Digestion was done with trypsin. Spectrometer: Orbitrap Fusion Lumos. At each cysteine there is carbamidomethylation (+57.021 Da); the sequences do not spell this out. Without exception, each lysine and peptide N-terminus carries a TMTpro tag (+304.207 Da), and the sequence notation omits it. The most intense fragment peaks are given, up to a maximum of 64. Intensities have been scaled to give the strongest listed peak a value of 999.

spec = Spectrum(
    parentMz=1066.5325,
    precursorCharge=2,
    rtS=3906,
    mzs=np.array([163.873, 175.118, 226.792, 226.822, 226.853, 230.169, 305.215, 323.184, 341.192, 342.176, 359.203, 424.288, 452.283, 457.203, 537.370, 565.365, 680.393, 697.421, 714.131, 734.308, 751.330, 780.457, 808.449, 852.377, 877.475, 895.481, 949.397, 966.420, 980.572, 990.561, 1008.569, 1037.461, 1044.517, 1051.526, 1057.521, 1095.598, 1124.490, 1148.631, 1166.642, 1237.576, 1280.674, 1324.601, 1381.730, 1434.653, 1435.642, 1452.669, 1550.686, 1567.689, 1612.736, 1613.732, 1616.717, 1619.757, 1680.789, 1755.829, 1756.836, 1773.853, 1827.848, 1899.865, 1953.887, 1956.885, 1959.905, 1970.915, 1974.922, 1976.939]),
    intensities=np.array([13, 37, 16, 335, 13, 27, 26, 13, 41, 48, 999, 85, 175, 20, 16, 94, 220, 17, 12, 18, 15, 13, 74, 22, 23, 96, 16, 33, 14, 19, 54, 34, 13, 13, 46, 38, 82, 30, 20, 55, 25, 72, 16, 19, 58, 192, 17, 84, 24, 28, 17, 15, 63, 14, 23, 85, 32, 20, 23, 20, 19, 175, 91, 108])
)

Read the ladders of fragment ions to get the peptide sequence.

Taking the precursor at m/z 1066.5325 with its charge of 2+, we get a neutral mass of 2131.050 Da.

We read the y series from the C-terminus, starting from water plus a proton (19.018):
y1 175.118: +156.100 = R
y3 359.203: +184.085 = perhaps P + S (order unknown)
y ion 751.330: +392.127 = a gap (residues unknown)
y ion 852.377: +101.047 = T
y ion 966.420: +114.043 = N
y ion 1037.461: +71.041 = A
y ion 1124.490: +87.029 = S
y ion 1237.576: +113.086 = L/I
y ion 1324.601: +87.025 = S
y ion 1452.669: +128.068 = Q
y ion 1567.689: +115.020 = D
y ion 1680.789: +113.100 = L/I
Subtracting the last y ion from MH+: 451.27 = F with the terminal +304.21

From a start of one proton (1.007), the b ions read from the N-terminal end:
b1 452.283: +451.276 = F with the terminal +304.21
b2 565.365: +113.082 = L/I
b3 680.393: +115.028 = D
b4 808.449: +128.056 = Q
b5 895.481: +87.032 = S
b6 1008.569: +113.088 = L/I
b7 1095.598: +87.029 = S
b8 1166.642: +71.044 = A
b9 1280.674: +114.032 = N
b10 1381.730: +101.056 = T
b ion 1773.853: +392.123 = a gap (residues unknown)
Spacing between the final b ion and MH+ minus water: 340.19 = a gap (residues unknown)

What the steps support is FLDQSLSANT{392.123}{184.085}R; they leave the rest open. Mass does not tell L from I, so L stands for either.

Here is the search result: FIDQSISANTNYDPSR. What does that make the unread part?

The gap of 392.123 is NYD, calculated 392.133.
The gap of 184.085 is PS, calculated 184.085.
The peptide's calculated mass is 2131.051 Da.

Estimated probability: 0.99
Peak labels: {"175.12": "y1", "305.22": "tag ion", "341.19": "y3-H2O", "342.18": "y3-NH3", "359.20": "y3", "424.29": "a1", "452.28": "b1", "457.20": "y4-NH3", "537.37": "a2", "565.37": "b2", "680.39": "b3", "734.31": "y6-NH3", "751.33": "y6", "780.46": "a4", "808.45": "b4", "852.38": "y7", "877.48": "b5-H2O", "895.48": "b5", "949.40": "y8-NH3", "966.42": "y8", "980.57": "a6", "990.56": "b6-H2O", "1008.57": "b6", "1037.46": "y9", "1057.52": "parent-H2O^2", "1095.60": "b7", "1124.49": "y10", "1148.63": "b8-H2O", "1166.64": "b8", "1237.58": "y11", "1280.67": "b9", "1324.60": "y12", "1381.73": "b10", "1434.65": "y13-H2O", "1435.64": "y13-NH3", "1452.67": "y13", "1550.69": "y14-NH3", "1567.69": "y14", "1680.79": "y15", "1755.83": "b13-H2O", "1756.84": "b13-NH3", "1773.85": "b13"}